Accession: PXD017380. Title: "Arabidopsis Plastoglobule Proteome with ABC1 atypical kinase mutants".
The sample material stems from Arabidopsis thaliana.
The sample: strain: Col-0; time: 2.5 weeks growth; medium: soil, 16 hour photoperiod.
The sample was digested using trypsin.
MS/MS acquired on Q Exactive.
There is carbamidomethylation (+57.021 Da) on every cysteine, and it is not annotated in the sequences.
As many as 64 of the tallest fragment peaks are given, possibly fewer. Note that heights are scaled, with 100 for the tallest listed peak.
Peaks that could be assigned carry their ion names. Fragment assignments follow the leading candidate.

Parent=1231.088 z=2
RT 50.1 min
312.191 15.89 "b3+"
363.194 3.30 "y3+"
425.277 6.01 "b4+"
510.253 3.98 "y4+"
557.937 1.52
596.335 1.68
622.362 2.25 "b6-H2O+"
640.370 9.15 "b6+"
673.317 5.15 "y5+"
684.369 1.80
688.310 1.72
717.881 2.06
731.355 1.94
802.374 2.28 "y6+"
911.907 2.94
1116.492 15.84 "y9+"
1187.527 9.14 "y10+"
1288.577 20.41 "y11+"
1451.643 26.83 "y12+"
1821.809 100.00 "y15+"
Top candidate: (fo)-IGILNTPSWYTAGEQEYFTDK (0.85)
Molecular formula: C113H161N25O37; Theoretical neutral mass: 2460.1485 Da; Measured neutral mass: 2460.161 Da; Residues the ladder does not order: I1-I3, N5-T6, P7-W9, G13-Q15, T19-K21